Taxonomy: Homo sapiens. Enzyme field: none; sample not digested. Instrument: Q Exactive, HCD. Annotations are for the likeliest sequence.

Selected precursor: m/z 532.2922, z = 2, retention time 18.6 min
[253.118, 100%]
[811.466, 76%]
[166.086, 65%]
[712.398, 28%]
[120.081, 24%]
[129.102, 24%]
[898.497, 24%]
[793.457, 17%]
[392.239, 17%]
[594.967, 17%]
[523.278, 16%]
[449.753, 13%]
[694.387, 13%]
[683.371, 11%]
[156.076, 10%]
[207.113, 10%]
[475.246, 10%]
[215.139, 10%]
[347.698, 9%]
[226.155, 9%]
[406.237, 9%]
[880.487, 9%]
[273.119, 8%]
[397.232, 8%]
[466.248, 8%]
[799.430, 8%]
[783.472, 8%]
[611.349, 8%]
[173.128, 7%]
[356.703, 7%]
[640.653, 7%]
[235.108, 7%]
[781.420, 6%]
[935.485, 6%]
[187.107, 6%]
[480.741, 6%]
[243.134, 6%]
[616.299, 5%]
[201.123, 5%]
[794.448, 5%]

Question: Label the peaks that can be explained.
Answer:
y1 166.086
y2 253.118
y9 935.485
b2 226.155
b6 611.349
b7 712.398
b7++ 356.703
b8 811.466
b8++ 406.237
b9 898.497
b9++ 449.753
y2-H2O 235.108
b7-H2O 694.387
b7-H2O++ 347.698
b8-H2O 793.457
b8-H2O++ 397.232
b9-H2O 880.487
a8 783.472
int. TV-CO 173.128
int. VS 187.107
int. TV 201.123
imm. F 120.081

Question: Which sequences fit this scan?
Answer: {"KPKGEATVSF": 0.99}

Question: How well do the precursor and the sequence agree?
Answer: Compared with the calculated m/z (532.2928), the error amounts to -1.0 ppm.

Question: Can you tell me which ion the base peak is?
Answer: You are looking at y2 at m/z 253.118, which corresponds to the last 2 residues (SF), charge 1+.